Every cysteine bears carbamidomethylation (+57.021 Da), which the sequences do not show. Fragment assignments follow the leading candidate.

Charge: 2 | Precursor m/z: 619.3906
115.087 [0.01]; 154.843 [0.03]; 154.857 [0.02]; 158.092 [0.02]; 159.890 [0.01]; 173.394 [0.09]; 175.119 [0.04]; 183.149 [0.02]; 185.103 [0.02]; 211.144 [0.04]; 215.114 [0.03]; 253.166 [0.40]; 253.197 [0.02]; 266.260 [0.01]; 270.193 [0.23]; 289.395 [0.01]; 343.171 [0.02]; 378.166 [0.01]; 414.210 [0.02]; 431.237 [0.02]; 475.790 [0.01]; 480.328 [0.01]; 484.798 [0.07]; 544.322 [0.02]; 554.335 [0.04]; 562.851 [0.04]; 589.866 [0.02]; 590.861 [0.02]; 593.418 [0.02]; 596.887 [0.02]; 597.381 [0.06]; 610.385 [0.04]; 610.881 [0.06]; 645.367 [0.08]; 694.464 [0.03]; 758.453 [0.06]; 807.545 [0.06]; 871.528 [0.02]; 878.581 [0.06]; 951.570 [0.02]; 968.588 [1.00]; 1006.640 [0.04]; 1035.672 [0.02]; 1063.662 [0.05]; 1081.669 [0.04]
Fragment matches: y1-NH3+ (158.092), y1+ (175.119), internal PL-CO (183.149), internal PL (211.144), y2-NH3+ (215.114), b2-NH3+ (253.166), b2+ (270.193), y3-NH3+ (343.171), y4-NH3+ (414.210), y4+ (431.237), y9-H2O++ (475.790), b4+ (480.328), y9++ (484.798), y5+ (544.322), y10-NH3++ (554.335), y10++ (562.851), b5+ (593.418), precursor-H2O++ (610.385), precursor-NH3++ (610.881), y6+ (645.367), b6+ (694.464), y7+ (758.453), b7+ (807.545), y8+ (871.528), b8+ (878.581), y9-NH3+ (951.570), y9+ (968.588), b9+ (1006.640), a10+ (1035.672), b10+ (1063.662)
Leading candidate: LRPLLTIAQGR
Reliability: confident, 99%
Modifications: none | Monoisotopic mass: 1236.7666 Da | Precursor mass error: +0.0 ppm | Intensity explained: 87% | Bond coverage: 10 of 10 | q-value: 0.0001 | Source protein: Ycf48-like protein (FEAC_23920, A0A0D8FUA9) | Observed mass: 1236.767 Da

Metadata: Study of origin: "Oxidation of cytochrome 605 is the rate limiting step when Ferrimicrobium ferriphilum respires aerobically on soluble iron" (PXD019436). The specimen is from Ferrimicrobium acidiphilum DSM 19497. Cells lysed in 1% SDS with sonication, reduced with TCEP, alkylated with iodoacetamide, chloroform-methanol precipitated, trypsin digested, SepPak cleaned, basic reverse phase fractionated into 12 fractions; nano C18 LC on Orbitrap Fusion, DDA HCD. Experimental condition: run type: fraction series; strain: DSM 19497; material: cells; fraction: basic reverse phase fraction 05. Digestion of the proteins employed trypsin. The spectra come from Orbitrap Fusion, and fragmentation was by HCD.